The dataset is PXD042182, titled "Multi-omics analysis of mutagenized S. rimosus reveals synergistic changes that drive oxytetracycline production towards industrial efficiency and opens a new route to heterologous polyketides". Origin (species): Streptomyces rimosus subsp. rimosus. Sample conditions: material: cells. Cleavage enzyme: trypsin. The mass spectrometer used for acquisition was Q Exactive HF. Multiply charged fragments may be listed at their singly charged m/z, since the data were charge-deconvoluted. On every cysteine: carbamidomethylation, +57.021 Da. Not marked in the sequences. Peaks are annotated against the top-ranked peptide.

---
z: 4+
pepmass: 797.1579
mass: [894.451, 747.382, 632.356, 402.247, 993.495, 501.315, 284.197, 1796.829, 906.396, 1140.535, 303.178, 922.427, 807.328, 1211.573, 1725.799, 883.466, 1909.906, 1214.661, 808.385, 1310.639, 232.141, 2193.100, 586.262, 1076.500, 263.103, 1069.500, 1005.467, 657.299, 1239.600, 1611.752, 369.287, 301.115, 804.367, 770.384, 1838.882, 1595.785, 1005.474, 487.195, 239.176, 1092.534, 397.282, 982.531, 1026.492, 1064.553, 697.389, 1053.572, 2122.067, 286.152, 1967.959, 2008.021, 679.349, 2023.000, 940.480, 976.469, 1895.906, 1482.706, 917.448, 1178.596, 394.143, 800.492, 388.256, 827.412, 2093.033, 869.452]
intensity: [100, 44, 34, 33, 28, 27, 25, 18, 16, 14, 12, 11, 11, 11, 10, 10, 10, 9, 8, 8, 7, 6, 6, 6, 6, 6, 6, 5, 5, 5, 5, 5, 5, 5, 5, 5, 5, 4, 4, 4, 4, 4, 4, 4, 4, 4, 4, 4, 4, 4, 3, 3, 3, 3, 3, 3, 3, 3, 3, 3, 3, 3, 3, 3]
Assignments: [(232.141, "y2"), (303.178, "y3"), (402.247, "y4"), (501.315, "y5"), (632.356, "y6"), (747.382, "y7"), (894.451, "y8"), (1064.553, "y10"), (1178.596, "y11"), (993.495, "y18²⁺"), (284.197, "b3"), (397.282, "b4"), (697.389, "b7"), (883.466, "b8"), (982.531, "b9"), (1053.572, "b10"), (2008.021, "b18"), (2122.067, "b19"), (2193.100, "b20"), (286.152, "y3-NH3"), (1967.959, "y18-H2O"), (369.287, "a4"), (263.103, "internal-FD"), (301.115, "internal-N[+0.9840]GQ"), (394.143, "internal-FDM"), (487.195, "internal-N[+0.9840]GQW")]
Plausible peptides:
* VALIN[+0.9840]GQWVAFPTHTELENAVFDMVVAGR	high
Modified residues: deamidation on N5
Calculated mass: 3184.6016 Da
Matched intensity: 62%
Bond coverage: 17 of 28
Protein: Polyribonucleotide nucleotidyltransferase (pnp, A0ABY3YWZ8)
Location: 161-189
Organism: Streptomyces rimosus
Observed mass: 3184.602 Da